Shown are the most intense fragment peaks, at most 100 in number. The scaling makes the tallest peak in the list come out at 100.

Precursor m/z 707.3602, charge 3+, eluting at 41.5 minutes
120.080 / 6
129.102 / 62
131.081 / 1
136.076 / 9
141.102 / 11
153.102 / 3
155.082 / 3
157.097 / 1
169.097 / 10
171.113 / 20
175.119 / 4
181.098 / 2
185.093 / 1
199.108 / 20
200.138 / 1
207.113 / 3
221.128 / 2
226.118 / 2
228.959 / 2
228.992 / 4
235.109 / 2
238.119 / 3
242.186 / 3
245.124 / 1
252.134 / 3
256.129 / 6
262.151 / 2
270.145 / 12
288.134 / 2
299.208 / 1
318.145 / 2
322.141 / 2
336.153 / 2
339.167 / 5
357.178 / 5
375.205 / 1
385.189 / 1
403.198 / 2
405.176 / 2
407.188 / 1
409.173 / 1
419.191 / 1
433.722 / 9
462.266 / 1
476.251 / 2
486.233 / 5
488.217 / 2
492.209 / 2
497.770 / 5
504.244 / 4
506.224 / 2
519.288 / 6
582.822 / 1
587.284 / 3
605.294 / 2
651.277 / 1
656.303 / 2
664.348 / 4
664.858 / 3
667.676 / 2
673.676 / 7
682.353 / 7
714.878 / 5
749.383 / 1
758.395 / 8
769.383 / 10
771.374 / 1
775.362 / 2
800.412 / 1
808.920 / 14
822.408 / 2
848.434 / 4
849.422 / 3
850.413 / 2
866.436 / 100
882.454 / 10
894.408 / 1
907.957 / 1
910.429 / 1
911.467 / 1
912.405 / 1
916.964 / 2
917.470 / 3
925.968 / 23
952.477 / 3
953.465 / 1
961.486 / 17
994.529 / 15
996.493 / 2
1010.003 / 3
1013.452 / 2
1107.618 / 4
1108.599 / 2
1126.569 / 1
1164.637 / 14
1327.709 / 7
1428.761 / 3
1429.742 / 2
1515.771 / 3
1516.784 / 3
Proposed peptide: TPASFTSTYGLKPSYGTVSR (99%)
Modifications: none; Elemental formula: C95H146N24O31; Theoretical neutral mass: 2119.0586 Da; Intensity explained: 79%; Order not shown by the fragments: T17-V18
Fragment annotation: 120.080 imm(F), 136.076 imm(Y), 141.102 internal PA-CO, 157.097 internal PS-CO, 169.097 internal PA, 171.113 a2, 175.119 y1, 181.098 b2-H2O, 185.093 internal PS, 199.108 b2, 207.113 internal SF-CO, 235.109 internal SF, 238.119 internal PAS-H2O, 242.186 internal LK, 245.124 y2-NH3, 252.134 b3-H2O, 256.129 internal PAS, 262.151 y2, 270.145 b3, 299.208 internal GLK, 318.145 internal SFT-H2O, 322.141 internal TYG, 336.153 internal SFT, 339.167 b4-H2O, 357.178 b4, 403.198 internal PASF, 405.176 internal PSYG, 409.173 internal STYG, 433.722 y8^2, 462.266 y4, 476.251 a5, 486.233 b5-H2O, 497.770 y9^2, 504.244 b5, 506.224 internal PSYGT, 519.288 y5, 582.822 y11^2, 587.284 b6-H2O, 605.294 b6, 664.348 y12^2, 673.676 y19^3, 682.353 y6, 714.878 y13^2, 749.383 y14-H2O^2, 758.395 y14^2, 769.383 y7, 775.362 b8-H2O, 800.412 y15-NH3^2, 808.920 y15^2, 848.434 y8-H2O, 866.436 y8, 882.454 y16^2, 916.964 y17-H2O^2, 917.470 y17-H2O^2 isotope, 925.968 y17^2, 952.477 y18-H2O^2, 961.486 y18^2, 994.529 y9, 1010.003 y19^2, 1013.452 b10, 1107.618 y10, 1164.637 y11, 1327.709 y12, 1428.761 y13, 1515.771 y14, 1516.784 y14 isotope

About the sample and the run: Recorded for this sample: organism: Metallosphaera javensis; material: whole cells; treatment: none (host monoculture). Enzyme used for proteolysis: trypsin. Fragmentation: HCD; instrument: Orbitrap Exploris 480.